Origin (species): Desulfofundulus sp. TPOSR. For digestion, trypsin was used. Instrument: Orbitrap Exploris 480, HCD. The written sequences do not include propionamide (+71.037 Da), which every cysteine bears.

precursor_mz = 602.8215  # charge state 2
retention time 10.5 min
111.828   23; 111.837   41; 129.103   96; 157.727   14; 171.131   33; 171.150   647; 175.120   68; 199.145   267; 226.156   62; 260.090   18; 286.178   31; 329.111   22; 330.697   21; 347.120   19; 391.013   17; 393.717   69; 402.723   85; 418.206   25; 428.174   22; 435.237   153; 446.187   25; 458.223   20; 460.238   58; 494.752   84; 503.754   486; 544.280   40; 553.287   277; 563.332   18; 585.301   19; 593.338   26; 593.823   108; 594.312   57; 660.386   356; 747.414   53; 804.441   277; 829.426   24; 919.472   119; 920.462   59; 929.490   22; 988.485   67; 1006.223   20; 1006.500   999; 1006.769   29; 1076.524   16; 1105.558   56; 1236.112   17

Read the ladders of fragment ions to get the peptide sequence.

Precursor (2+) at m/z 602.8215: neutral mass 1203.628 Da.

Series: y; read from: C-terminus; start: water plus a proton (19.018):
y1 175.120: +156.102 = R
y3 435.237: +260.117 = a gap (could be L/I + M(+15.99), or P + Y, in either order)
y4 563.332: +128.095 = K
y5 660.386: +97.054 = P
y6 747.414: +87.028 = S
y7 804.441: +57.027 = G
y8 919.472: +115.031 = D
y9 1006.500: +87.028 = S
What is left from the last y ion to MH+: 198.14 = a gap consistent with V + V

b series, N-terminal end first, starting from the mass of a proton (1.007):
b2 199.145: +198.138 = a gap consistent with V + V
b3 286.178: +87.033 = S
b5 458.223: +172.045 = a gap (could be D + G, in either order)

The steps fix <gap 198.138>SDGSPK<gap 260.117>R, where a mass stands for residues that they leave open.

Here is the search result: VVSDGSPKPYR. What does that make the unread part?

198.138: VV, 198.137 by calculation
260.117: PY, 260.116 by calculation
Total: 1203.625 Da calculated, 1203.628 Da from the precursor.

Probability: 99%
Annotated peaks:
175.120  y1
435.237  y3
563.332  y4
660.386  y5
330.697  y5^2
747.414  y6
804.441  y7
402.723  y7^2
919.472  y8
460.238  y8^2
1006.500  y9
503.754  y9^2
553.287  y10^2
199.145  b2
286.178  b3
458.223  b5
418.206  y3-17
393.717  y7-18^2
988.485  y9-18
494.752  y9-18^2
544.280  y10-18^2
171.150  a2
593.823  precursor-18^2
594.312  precursor-17^2
226.156  internal PK
260.090  internal SDG
347.120  internal SDGS